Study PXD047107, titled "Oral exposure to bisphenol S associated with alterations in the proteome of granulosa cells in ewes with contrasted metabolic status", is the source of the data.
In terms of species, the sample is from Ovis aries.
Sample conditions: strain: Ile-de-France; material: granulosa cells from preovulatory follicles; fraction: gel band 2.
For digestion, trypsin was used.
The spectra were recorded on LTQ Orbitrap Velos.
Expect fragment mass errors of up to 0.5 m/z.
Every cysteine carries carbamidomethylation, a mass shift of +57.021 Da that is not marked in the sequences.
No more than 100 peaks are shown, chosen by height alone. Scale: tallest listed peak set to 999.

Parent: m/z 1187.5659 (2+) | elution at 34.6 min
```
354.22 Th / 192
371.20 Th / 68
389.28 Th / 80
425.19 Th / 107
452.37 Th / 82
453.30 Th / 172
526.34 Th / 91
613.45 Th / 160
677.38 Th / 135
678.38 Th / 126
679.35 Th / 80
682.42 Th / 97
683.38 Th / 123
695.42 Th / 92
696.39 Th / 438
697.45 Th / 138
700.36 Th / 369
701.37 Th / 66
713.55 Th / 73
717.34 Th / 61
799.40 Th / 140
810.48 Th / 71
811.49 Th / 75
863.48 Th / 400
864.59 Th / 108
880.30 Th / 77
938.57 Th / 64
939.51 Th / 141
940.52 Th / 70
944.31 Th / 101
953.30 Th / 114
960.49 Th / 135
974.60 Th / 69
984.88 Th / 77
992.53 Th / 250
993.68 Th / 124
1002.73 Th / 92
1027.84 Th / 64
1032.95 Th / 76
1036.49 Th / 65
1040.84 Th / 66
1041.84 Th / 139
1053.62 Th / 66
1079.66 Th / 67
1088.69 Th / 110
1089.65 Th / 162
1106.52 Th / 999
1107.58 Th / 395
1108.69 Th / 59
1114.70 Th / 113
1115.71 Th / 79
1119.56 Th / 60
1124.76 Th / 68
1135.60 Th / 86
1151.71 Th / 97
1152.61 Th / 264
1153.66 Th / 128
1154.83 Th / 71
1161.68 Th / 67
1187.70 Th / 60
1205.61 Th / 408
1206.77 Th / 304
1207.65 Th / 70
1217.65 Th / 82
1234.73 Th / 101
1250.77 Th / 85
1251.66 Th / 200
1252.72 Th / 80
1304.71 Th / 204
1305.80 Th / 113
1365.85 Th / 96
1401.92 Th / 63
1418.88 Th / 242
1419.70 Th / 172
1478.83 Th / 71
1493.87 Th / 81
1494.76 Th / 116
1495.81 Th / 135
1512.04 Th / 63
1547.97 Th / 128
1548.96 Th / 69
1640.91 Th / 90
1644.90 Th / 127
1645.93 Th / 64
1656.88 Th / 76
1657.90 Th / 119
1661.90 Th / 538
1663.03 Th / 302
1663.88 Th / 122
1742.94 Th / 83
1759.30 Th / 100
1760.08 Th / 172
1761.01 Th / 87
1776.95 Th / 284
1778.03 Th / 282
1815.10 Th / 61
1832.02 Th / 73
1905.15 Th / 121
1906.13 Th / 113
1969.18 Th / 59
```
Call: QNQVKDNENVVNEYSSHLEK
How sure: near certain, 99%
Other possibilities: n/a
Modifications: none; Chemical formula: C99H156N30O38; Theoretical neutral mass: 2373.1197 Da; Precursor mass error: -1.0 ppm; Share of listed intensity explained: 73%; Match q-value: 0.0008; Order taken from the database: Q1-Q3, L18-K20
Fragment matches:
389.28 → y3+
526.34 → y4+
613.45 → y5+
700.36 → y6+
863.48 → y7+
992.53 → y8+
1106.52 → y9+
1205.61 → y10+
1304.71 → y11+
1418.88 → y12+
1547.97 → y13+
1661.90 → y14+
1776.95 → y15+
1905.15 → y16+
953.30 → y16++
1002.73 → y17++
713.55 → b6+
682.42 → y6-H2O+
974.60 → y8-H2O+
1401.92 → y12-NH3+
1644.90 → y14-NH3+
354.22 → b3-NH3+
452.37 → b4-H2O+
453.30 → b4-NH3+
695.42 → b6-H2O+
696.39 → b6-NH3+
810.48 → b7-NH3+
938.57 → b8-H2O+
939.51 → b8-NH3+
1053.62 → b9-NH3+
1151.71 → b10-H2O+
1152.61 → b10-NH3+
1250.77 → b11-H2O+
1251.66 → b11-NH3+
1493.87 → b13-H2O+
1494.76 → b13-NH3+
1656.88 → b14-H2O+
1657.90 → b14-NH3+
1832.02 → b16-NH3+
799.40 → a7+
1114.70 → b19++ or y19-H2O++
697.45 → b6-NH3+ isotope
701.37 → y6+ isotope
864.59 → y7+ isotope
940.52 → b8-NH3+ isotope
993.68 → y8+ isotope
1107.58 → y9+ isotope
1153.66 → b10-NH3+ isotope
1206.77 → y10+ isotope
1252.72 → b11-NH3+ isotope
1305.80 → y11+ isotope
1419.70 → y12+ isotope
1495.81 → b13-NH3+ isotope
1548.96 → y13+ isotope
1645.93 → y14-NH3+ isotope
1663.03 → y14+ isotope
1778.03 → y15+ isotope
1906.13 → y16+ isotope